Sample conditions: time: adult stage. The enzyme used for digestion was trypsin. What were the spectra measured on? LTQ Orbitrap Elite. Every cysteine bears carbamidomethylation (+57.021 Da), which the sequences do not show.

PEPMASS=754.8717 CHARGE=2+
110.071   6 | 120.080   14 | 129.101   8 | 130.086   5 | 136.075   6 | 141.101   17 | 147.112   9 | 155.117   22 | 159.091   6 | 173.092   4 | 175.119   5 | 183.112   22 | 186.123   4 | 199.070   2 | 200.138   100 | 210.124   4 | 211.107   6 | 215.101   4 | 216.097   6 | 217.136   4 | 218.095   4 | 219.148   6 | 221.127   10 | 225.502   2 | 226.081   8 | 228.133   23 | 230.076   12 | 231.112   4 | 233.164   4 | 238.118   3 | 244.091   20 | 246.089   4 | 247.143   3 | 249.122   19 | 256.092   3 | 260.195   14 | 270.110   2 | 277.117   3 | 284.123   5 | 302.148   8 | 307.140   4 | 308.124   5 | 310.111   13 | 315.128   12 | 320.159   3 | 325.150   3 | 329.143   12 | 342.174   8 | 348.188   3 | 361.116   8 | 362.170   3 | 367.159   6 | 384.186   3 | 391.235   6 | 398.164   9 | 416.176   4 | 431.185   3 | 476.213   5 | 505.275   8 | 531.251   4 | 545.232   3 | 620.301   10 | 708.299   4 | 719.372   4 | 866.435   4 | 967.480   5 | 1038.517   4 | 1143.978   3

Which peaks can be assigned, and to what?
147.112 (y1), 260.195 (y2), 391.235 (y3), 505.275 (y4), 620.301 (y5), 719.372 (y6), 866.435 (y7), 967.480 (y8), 1038.517 (y9), 228.133 (b2), 342.174 (b3), 129.101 (y1-H2O), 130.086 (y1-NH3), 210.124 (b2-H2O), 211.107 (b2-NH3), 325.150 (b3-NH3), 200.138 (a2), 302.148 (internal-ATF-H2O), 315.128 (internal-NEA), 320.159 (internal-ATF), 329.143 (internal-VDN), 348.188 (internal-TFV), 361.116 (internal-DNM), 362.170 (internal-FVD), 416.176 (internal-NEAT), 476.213 (internal-FVDN), 120.080 (immonium F)

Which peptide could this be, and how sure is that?
  NINEATFVDNMLK, high, 99%

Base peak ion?
Assignment for m/z 200.138: a2, i.e. the first 2 residues (NI), charge 1+, minus CO.

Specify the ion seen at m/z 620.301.
The peak at m/z 620.301 is the ion y5, which here means the last 5 residues (DNMLK), charge 1+.

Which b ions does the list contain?
b2 and b3.

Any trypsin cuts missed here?
There are none.